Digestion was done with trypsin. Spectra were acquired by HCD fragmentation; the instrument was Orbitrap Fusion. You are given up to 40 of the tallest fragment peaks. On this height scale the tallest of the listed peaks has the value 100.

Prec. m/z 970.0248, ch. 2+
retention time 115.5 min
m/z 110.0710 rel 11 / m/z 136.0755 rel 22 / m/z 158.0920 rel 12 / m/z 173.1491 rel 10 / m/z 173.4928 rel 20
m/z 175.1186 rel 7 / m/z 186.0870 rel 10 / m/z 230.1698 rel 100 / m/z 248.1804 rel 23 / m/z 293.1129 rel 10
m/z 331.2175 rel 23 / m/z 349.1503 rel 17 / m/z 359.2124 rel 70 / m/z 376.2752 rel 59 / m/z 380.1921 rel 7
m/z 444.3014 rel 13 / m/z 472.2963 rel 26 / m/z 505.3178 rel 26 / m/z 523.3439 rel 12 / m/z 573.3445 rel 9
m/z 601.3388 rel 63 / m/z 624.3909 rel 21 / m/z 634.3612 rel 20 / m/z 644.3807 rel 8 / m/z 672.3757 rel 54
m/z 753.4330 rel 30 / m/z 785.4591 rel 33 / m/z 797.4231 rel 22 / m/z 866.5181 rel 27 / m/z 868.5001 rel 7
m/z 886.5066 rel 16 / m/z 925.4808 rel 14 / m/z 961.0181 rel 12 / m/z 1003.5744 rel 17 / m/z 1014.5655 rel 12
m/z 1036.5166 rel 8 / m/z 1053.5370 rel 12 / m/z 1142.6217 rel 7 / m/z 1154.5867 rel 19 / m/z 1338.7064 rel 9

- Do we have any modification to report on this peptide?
  Yes, list a TMT 6/10/11-plex tag on the N-terminus and a TMT 6/10/11-plex tag on K12.

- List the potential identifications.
  (tmt)-EIEALTQQYEEK(tmt) (prob. 0.99)

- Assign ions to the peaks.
  230.1698 (cleaved tag), 359.2124 (b1), 601.3388 (b3), 376.2752 (y1), 672.3757 (b4), 785.4591 (b5), 472.2963 (b2), 505.3178 (y2), 331.2175 (a1), 797.4231 (y4), 136.0755 (imm Y), 634.3612 (y3), 1154.5867 (y7), 886.5066 (b6), 925.4808 (y5), 444.3014 (a2), 961.0181 (precursor-H2O 2+), 1014.5655 (b7), 1053.5370 (y6), 293.1129 (internal-YE), 1338.7064 (y9), 573.3445 (a3), 644.3807 (a4), 1036.5166 (y6-NH3), 1142.6217 (b8), 868.5001 (b6-H2O)

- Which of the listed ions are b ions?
  b1, b2, b3, b4, b5, b6, b7 and b8.

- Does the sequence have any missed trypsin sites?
  Missed sites: 0.

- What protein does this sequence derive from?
  Myosin-11 (A0A480XQF0), residues 1430 to 1441 (other genes whose proteins hold it: 24).